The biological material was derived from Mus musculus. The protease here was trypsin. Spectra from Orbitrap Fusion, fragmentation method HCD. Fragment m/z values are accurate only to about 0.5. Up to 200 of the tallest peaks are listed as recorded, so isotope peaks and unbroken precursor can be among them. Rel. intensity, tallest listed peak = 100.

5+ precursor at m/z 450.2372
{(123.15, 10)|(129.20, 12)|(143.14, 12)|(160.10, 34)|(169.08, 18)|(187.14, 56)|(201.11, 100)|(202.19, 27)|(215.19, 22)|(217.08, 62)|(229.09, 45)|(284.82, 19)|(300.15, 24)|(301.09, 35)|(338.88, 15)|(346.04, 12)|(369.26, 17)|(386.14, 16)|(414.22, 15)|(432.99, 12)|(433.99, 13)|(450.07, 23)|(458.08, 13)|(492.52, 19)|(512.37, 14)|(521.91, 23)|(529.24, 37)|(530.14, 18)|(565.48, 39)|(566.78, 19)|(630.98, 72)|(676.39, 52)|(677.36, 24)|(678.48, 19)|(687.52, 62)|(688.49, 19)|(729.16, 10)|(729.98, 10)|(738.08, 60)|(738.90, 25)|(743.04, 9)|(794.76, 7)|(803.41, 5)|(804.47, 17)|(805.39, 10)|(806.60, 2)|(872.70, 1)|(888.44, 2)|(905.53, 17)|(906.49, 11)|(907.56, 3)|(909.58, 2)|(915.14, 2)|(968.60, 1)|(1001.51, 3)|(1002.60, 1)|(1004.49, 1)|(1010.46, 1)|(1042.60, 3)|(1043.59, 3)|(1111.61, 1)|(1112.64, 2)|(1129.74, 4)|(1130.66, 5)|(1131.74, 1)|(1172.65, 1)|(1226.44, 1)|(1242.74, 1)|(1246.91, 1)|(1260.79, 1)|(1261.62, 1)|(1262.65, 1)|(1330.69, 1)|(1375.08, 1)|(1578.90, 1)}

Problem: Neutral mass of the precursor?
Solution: In daltons, 2246.150, from (m/z − 1.00728) × 5.

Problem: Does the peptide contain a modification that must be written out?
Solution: The answer is no.

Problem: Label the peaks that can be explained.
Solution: {"676.39": "y5", "338.88": "y5²⁺", "804.47": "y6 +K", "905.53": "y7 +T", "1042.60": "y8 +H", "521.91": "y8²⁺", "1129.74": "y9 +S", "565.48": "y9²⁺", "630.98": "y10²⁺ +M", "687.52": "y11²⁺ +L", "738.08": "y12²⁺ +T", "492.52": "y12³⁺", "803.41": "y13²⁺ +M", "229.09": "b2 +DL", "300.15": "b3 +A", "414.22": "b4 +N", "529.24": "b5 +D", "129.20": "y1-H2O", "729.16": "y12-H2O²⁺", "201.11": "a2", "386.14": "a4", "677.36": "y5 13C", "805.39": "y6 13C", "906.49": "y7 13C", "1043.59": "y8 13C"}

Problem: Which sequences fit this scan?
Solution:
1. DLANDIMTLMSHTKPYIRK (confidence 0.99)

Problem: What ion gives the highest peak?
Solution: The m/z 201.11 peak is a2, meaning the first 2 residues (DL), charge 1+, minus CO.

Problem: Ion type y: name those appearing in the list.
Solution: y5, y6, y7, y8, y9, y10, y11, y12 and y13.

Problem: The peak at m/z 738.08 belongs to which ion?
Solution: The ion y12²⁺ accounts for m/z 738.08: the last 12 residues (TLMSHTKPYIRK), charge 2+.